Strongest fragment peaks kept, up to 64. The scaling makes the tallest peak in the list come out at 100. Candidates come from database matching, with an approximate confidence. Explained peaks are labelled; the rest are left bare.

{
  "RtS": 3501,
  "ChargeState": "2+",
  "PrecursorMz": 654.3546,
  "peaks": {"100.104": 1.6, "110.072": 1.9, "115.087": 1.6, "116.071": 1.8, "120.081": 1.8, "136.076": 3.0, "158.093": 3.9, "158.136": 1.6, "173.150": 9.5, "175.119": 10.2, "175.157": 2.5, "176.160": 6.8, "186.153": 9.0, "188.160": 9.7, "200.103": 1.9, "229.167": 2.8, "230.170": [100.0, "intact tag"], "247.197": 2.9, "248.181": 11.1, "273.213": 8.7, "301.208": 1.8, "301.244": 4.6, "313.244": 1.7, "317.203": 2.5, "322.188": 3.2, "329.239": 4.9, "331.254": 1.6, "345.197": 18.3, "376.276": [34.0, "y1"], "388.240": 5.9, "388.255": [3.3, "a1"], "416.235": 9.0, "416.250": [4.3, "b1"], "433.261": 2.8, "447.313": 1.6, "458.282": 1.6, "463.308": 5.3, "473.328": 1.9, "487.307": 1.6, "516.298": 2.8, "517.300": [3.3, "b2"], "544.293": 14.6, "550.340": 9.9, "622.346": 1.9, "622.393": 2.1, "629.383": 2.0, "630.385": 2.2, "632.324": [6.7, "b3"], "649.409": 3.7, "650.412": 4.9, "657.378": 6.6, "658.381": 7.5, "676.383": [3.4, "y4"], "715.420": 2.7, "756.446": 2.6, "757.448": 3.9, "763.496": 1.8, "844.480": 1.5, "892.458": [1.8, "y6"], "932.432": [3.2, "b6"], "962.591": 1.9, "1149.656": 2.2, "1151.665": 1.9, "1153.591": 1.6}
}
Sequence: (tmt)-WTDNADK(tmt) (leaning)

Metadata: Derived from Emiliania huxleyi. The peptides come from proteins digested with trypsin. The measurements used Q Exactive HF as the mass spectrometer and HCD for fragmentation.